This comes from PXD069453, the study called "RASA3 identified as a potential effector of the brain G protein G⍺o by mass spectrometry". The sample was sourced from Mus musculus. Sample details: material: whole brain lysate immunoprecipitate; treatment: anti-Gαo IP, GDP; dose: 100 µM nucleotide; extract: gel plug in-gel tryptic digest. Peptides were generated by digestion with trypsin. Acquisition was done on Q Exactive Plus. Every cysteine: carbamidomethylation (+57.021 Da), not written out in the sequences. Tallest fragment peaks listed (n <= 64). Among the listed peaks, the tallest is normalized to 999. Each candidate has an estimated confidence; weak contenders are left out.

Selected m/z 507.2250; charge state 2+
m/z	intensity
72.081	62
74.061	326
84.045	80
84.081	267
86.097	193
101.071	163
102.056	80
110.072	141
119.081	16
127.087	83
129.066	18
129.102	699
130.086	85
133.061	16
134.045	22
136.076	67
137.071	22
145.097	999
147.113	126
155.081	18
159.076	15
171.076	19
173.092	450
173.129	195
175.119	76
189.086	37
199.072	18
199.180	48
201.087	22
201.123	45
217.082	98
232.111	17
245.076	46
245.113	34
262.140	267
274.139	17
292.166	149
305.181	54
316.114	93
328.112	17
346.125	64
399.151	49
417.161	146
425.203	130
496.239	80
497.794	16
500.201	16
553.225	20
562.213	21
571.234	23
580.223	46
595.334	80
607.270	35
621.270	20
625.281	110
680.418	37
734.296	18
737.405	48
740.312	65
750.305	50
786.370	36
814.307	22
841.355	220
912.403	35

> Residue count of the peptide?
9 residues.

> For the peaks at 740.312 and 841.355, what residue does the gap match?
They sit 101.043 apart, and that matches threonine (T) (residue mass 101.048).

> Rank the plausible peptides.
TATDEAYKD
Match confidence: very strong, 99%

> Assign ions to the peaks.
y1 +D (134.05), y2 +K (262.14), y3 +Y (425.20), y4 +A (496.24), y5 +E (625.28), y6 +D (740.31), y7 +T (841.36), y8 +A (912.40), b2 +TA (173.09), b3 +T (274.14), y2-NH3 (245.11), y5-H2O (607.27), b2-H2O (155.08), b5-H2O (500.20), b6-H2O (571.23), b7-H2O (734.30), a1 (74.06), a2 (145.10), internal TD-CO (189.09), internal TD-H2O (199.07), internal EA (201.09), internal TD (217.08), internal DE (245.08), internal YK (292.17), internal DEA (316.11), internal TDE-H2O (328.11), internal TDE (346.13), internal ATDE (417.16), imm. E-H2O (84.05), imm. K-NH3 (84.08), imm. E (102.06), imm. Y (136.08)